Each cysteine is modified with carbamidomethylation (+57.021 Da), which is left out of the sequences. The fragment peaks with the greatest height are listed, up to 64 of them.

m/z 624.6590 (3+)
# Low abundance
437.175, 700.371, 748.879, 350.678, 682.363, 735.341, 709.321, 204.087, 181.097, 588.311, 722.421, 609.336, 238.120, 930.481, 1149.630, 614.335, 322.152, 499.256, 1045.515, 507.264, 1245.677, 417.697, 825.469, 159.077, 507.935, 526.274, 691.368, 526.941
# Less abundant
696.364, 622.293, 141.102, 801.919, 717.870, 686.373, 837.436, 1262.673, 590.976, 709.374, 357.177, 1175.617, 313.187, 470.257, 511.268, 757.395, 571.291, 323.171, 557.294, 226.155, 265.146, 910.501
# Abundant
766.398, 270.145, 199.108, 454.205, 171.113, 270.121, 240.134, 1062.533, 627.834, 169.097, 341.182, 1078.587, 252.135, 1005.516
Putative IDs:
1. TPAAPTSALGPKASPAPSHN - almost certain, 99%
PTMs: none | Molecular formula: C81H130N24O27 | Error: +0.8 ppm | Matched intensity: 68% | Backbone bonds with an ion: 12 of 19 | From protein: CCR4-NOT transcription complex subunit 3 (Cnot3, Q8K0V4) | Position in protein: 345-364 | Protein's organism: Mus musculus
Peaks accounted for:
- internal-PA-CO, 141.102
- internal-SA, 159.077
- internal-PA, 169.097
- a2, 171.113
- b2-H2O, 181.097
- b2, 199.108
- internal-PK, 226.155
- internal-PAA, 240.134
- b3-H2O, 252.135
- y2, 270.121
- b3, 270.145
- a4, 313.187
- internal-PSH, 322.152
- b4-H2O, 323.171
- b4, 341.182
- internal-APTS, 357.177
- y4-NH3, 437.175
- y4, 454.205
- y12(2+), 588.311
- y19(3+), 590.976
- y6, 622.293
- y7, 709.321
- y15(2+), 717.870
- y16-H2O(2+), 757.395
- y16(2+), 766.398
- y18(2+), 837.436
- y10, 1005.516
- y11-NH3, 1045.515
- y11, 1062.533
- y12, 1175.617

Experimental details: Which protease was used? None; the peptides were measured undigested. Analysis was carried out on Q Exactive.